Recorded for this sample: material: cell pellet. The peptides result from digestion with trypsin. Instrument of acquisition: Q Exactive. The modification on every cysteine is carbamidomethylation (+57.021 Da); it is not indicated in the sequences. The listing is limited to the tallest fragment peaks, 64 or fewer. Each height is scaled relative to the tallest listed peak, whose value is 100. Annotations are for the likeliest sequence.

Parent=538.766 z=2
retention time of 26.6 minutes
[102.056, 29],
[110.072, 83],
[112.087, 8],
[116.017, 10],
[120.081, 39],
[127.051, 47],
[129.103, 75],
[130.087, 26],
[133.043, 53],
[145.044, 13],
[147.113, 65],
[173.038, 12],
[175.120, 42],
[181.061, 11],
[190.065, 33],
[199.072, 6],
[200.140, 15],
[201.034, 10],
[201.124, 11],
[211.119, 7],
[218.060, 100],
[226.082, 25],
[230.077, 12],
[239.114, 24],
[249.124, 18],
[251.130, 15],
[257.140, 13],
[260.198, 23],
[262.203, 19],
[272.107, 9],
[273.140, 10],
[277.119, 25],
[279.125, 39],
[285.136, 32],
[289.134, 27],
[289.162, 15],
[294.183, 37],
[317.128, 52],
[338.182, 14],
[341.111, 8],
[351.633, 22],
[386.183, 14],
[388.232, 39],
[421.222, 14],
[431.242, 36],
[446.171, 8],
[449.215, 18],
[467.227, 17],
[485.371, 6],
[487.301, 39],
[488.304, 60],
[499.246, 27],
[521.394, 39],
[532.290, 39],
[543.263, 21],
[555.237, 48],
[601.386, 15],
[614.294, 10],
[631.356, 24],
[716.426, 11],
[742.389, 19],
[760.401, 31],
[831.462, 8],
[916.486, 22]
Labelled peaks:
y1: 147.11
y2: 294.18
y3: 431.24
y4: 532.29
y5: 631.36
y6: 760.40
y8: 916.49
b2: 218.06
b3: 317.13
b4: 446.17
y1-H2O: 129.10
y1-NH3: 130.09
y6-H2O: 742.39
a1: 133.04
a2: 190.07
a3: 289.13
internal-VT: 201.12
internal-TH-CO: 211.12
internal-TH: 239.11
internal-HF-CO: 257.14
internal-HF: 285.14
internal-VTH: 338.18
internal-THF: 386.18
internal-EVTH: 467.23
imm(E): 102.06
imm(H): 110.07
imm(F): 120.08
Possible peptides: {"CGVEVTHFK": "confident"}
PTMs: only the fixed ones
Calculated monoisotopic mass: 1075.5121 Da
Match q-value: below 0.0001